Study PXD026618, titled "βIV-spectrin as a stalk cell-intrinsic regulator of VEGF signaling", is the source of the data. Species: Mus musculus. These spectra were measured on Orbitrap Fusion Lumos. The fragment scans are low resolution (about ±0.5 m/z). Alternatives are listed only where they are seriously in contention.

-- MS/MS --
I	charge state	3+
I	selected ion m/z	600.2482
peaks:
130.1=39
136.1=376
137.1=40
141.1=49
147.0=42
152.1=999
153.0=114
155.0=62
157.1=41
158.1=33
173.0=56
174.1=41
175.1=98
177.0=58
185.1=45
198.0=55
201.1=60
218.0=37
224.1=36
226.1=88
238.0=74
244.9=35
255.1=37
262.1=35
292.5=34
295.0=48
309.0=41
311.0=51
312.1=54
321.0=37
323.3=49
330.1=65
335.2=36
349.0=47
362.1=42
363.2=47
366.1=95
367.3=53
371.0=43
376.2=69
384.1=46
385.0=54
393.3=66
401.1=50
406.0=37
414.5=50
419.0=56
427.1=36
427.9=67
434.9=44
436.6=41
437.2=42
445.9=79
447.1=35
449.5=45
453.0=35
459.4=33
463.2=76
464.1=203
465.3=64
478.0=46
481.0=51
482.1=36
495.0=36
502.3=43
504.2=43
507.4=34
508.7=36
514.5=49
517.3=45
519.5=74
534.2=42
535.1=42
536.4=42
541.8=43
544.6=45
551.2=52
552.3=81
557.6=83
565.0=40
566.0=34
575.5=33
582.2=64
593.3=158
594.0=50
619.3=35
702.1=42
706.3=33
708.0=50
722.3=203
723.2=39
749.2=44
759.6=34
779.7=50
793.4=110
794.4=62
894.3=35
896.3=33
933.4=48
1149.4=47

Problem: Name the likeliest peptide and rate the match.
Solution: {"ENAS[+79.9663]PAPGTTAEEAMSR": "95%"}

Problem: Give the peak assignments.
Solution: 175.1: y1 | 226.1: b2-H2O | 262.1: y2 | 376.2: y3-NH3 | 384.1: b4-H3PO4 | 464.1: y4 or b4-H2O | 552.3: b6-H3PO4 | 593.3: y5 | 706.3: b8-H3PO4 | 722.3: y6 | 723.2: y6 13C | 793.4: y7 | 794.4: y7 13C

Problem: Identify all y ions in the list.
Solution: y1, y2, y5, y6 and y7.